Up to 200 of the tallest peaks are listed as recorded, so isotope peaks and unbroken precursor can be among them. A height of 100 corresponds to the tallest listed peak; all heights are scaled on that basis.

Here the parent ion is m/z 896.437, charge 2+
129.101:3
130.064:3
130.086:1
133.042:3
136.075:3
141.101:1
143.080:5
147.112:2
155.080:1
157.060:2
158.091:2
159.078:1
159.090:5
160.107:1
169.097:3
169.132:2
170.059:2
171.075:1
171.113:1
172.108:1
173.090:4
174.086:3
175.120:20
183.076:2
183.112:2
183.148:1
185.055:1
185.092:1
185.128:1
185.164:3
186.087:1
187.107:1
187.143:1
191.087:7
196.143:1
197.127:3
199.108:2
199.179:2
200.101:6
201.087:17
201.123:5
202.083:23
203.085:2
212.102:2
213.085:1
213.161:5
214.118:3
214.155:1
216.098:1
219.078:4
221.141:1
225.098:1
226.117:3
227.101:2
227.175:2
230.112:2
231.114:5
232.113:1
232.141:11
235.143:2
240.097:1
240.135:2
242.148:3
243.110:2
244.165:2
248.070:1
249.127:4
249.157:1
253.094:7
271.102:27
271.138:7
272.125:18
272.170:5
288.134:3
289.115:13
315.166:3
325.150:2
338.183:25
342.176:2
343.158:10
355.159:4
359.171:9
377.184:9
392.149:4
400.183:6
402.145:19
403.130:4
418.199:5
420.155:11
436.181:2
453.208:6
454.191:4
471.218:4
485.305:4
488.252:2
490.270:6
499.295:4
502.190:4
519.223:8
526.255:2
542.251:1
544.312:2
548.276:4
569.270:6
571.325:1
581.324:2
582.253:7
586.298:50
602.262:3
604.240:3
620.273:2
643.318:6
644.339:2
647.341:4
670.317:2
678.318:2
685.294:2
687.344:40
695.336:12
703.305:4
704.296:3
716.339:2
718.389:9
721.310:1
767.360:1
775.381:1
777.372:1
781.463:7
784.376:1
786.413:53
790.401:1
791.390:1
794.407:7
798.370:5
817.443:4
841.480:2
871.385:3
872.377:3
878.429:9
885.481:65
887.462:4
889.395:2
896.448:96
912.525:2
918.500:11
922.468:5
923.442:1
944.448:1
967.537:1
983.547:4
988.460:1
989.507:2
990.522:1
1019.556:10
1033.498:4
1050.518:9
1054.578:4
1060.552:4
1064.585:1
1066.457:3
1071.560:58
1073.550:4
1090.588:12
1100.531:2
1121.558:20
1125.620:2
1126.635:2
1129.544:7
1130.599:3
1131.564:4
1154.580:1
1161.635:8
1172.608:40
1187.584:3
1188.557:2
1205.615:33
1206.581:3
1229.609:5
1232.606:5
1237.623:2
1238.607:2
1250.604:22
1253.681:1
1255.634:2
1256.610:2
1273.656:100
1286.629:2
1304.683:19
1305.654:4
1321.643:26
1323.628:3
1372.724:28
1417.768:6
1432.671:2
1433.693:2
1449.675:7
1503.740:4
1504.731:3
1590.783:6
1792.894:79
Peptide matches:
1. NSSMVTTWVVTPAGEGR (99%)
Mods: none
Theoretical neutral mass: 1790.8621 Da
Intensity explained: 44%
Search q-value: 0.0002
Taxon: Streptomyces rimosus
Peak annotations: y(12) = 1273.656, y(9) = 885.481, y(10) = 1071.560, y(8) = 786.413, y(6) = 586.298, y(7) = 687.344, y(11) = 1172.608, y(13) = 1372.724, b(3)-H2O = 271.102, b(2) = 202.083, y(1) = 175.120, b(4)-H2O = 402.145, b(3) = 289.115, y(2) = 232.141, b(4) = 420.155, b(5) = 519.223, internal SM-CO = 191.087, y(6)-NH3 = 569.270, y(15) = 1590.783, imm(W) = 159.090, internal VT = 201.123, internal MV = 231.114, b(4)-NH3 = 403.130, internal SM = 219.078, b(7)-H2O = 703.305, internal PA = 169.097, b(11) = 1206.581, internal PAG = 226.117, b(6)-H2O = 602.262, internal TW = 288.134, a(2) = 174.086, b(7)-NH3 = 704.296, y(7)-NH3 = 670.317, internal VTTW = 488.252, b(8)-H2O = 889.395, y(1)-NH3 = 158.091, internal TP = 199.108, b(6) = 620.273, internal VT-H2O = 183.112, b(2) isotope = 203.085, y(12)-H2O = 1255.634, b(2)-NH3 = 185.055, b(9)-H2O = 988.460, internal PA-CO = 141.101, internal TP-CO = 171.113

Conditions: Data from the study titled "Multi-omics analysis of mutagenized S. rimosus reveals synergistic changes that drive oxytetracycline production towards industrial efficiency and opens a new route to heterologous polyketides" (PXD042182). Sampled organism(s): Streptomyces rimosus subsp. rimosus. Experimental condition: material: cells. The protein sample was treated with trypsin for digestion. Which instrument? Q Exactive HF. Note that fragments of known charge are reported as if singly charged.